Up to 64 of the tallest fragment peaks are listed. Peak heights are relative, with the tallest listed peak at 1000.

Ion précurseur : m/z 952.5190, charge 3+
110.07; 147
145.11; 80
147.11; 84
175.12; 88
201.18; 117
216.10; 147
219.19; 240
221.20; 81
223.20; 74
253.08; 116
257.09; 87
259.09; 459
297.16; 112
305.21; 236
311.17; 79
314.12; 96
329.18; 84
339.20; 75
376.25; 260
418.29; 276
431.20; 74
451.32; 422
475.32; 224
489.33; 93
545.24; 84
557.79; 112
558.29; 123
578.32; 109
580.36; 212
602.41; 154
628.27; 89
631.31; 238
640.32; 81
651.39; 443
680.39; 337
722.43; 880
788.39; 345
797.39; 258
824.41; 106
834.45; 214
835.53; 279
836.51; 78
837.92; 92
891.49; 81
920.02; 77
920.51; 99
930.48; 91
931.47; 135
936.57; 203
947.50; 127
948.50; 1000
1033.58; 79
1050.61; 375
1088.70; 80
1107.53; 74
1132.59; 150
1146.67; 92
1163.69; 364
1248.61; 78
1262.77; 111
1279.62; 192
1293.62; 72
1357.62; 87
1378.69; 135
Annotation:
- internal-SQ, 216.10
- whole tag, 305.21
- internal-LNT-H2O, 311.17
- internal-LNT, 329.18
- b1, 376.25
- internal-PSM[+15.9949]V, 431.20
- y1, 451.32
- b2, 475.32
- internal-PSM[+15.9949]VN, 545.24
- y2, 580.36
- y3, 651.39
- y4, 722.43
- b6, 834.45
- y5, 835.53
- a7, 920.51
- b7-H2O, 930.48
- b7-NH3, 931.47
- y6, 936.57
- b7, 948.50
- y7-NH3, 1033.58
- y7, 1050.61
- b9, 1132.59
- y8-NH3, 1146.67
- y8, 1163.69
- y9, 1262.77
- b10, 1279.62
- b11, 1378.69
Putative IDs:
  [+304.2054]-AVGSSQNPSM[+15.9949]VNTVLNTIAAEK[+304.2054]	0.99
Molecular formula: C107[13C]14H207N33[15N]2O41S
Bonds covered: 16 of 21
From protein: GLNA, glutamine synthase (GLNA, B7G6Q6)
Measured neutral mass: 2854.535 Da
Stretches of unproven order: G3-Q6, P8-S9, N12-T13

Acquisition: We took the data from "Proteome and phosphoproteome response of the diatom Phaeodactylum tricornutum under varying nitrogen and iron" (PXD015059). The sample was obtained from Phaeodactylum tricornutum. The sample: material: cells. Proteins were digested with trypsin. Measurements were performed with LTQ Orbitrap Velos as the instrument.